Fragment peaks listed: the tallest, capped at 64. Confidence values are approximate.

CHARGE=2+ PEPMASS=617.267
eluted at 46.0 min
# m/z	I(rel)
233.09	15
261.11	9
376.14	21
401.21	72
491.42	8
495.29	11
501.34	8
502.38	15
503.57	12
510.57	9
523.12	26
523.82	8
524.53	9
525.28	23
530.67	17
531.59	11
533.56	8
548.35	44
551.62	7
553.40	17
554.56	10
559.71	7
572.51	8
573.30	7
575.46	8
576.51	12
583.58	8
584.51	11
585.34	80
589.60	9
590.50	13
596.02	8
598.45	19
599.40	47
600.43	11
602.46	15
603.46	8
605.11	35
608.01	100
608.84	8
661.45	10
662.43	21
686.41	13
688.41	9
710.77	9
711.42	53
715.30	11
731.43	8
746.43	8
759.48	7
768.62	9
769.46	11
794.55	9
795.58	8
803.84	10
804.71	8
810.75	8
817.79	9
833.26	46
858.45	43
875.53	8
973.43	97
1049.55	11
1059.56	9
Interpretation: M(+15.99)IDFYM(+15.99)PER - 99%
Mods: oxidation on M1 and oxidation on M6; Theoretical neutral mass: 1232.5206 Da; Backbone bonds with an ion: 6 of 8; Precursor neutral mass: 1232.519 Da
Marked peaks: 608.01 = precursor-H2O^2+ | 973.43 = y7 | 401.21 = y3 | 711.42 = y5 | 833.26 = b6 | 548.35 = y4 | 858.45 = y6 | 523.12 = b4 | 376.14 = b3 | 233.09 = a2 | 686.41 = b5 | 261.11 = b2 | 1059.56 = b8

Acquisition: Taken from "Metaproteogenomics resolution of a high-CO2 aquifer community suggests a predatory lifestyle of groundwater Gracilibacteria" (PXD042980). Experimental condition: organism: groundwater microbial community; material: filtered groundwater biomass; setting: high-CO2 cold-water geyser groundwater; extract: SDS protein extract, in-gel tryptic digest. Protease for the digest: trypsin. Instrument: LTQ Orbitrap Elite; fragmentation: CID. MS2 resolution: low (0.5 m/z tolerance).